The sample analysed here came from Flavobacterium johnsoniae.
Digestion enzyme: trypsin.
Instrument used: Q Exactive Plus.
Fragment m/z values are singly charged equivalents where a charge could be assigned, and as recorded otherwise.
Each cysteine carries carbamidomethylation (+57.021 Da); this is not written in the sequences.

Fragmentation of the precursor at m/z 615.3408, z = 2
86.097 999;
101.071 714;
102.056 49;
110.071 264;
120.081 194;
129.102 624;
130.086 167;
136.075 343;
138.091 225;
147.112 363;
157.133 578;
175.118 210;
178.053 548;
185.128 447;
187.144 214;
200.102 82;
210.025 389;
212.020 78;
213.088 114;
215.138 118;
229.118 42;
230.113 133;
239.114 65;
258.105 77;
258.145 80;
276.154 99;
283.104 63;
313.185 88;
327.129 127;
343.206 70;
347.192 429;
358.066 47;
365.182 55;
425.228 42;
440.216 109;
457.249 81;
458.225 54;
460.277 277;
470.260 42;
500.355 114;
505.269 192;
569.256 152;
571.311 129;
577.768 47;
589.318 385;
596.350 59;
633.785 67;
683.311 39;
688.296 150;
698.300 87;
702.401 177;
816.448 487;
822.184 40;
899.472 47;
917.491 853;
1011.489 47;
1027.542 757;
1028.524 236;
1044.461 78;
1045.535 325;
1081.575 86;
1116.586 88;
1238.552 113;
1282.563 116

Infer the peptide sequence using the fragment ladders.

The precursor appears at m/z 615.3408 with charge 2+; its neutral mass is 1228.667 Da.

y ions: C-terminus first, starting mass water plus a proton (19.018):
y1 147.112: +128.094 = K
y2 276.154: +129.042 = E
y3 347.192: +71.038 = A
y4 460.277: +113.085 = L/I
y5 589.318: +129.041 = E
y6 702.401: +113.083 = L/I
y7 816.448: +114.047 = N
y8 917.491: +101.043 = T
y10 1116.586: +199.095 = a gap, perhaps A + Q
Last y ion to MH+: 113.09 = L/I

b-ion series, N-terminus onward, starting at 1.007 (a proton):
b2 185.128: +184.121 = a gap, perhaps A + L/I
b3 313.185: +128.057 = Q

b 185.128 plus y 1116.586 differs from the neutral mass plus two protons by 71.03 = A

Result: LAQTNLEIAEK, 1228.666 Da (calculated). The masses do not tell L from I, so that choice is not read from the ladders.

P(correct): 0.99
Annotated peaks: 147.112 = y1; 276.154 = y2; 347.192 = y3; 460.277 = y4; 589.318 = y5; 702.401 = y6; 816.448 = y7; 917.491 = y8; 1116.586 = y10; 185.128 = b2; 313.185 = b3; 129.102 = y1-H2O; 130.086 = y1-NH3; 258.145 = y2-H2O; 571.311 = y5-H2O; 1027.542 = y9-H2O; 1028.524 = y9-NH3; 157.133 = a2; 200.102 = int. AQ; 230.113 = int. QT; 458.225 = int. TNLE; 470.260 = int. NLEI; 86.097 = imm. L/I; 101.071 = imm. Q; 102.056 = imm. E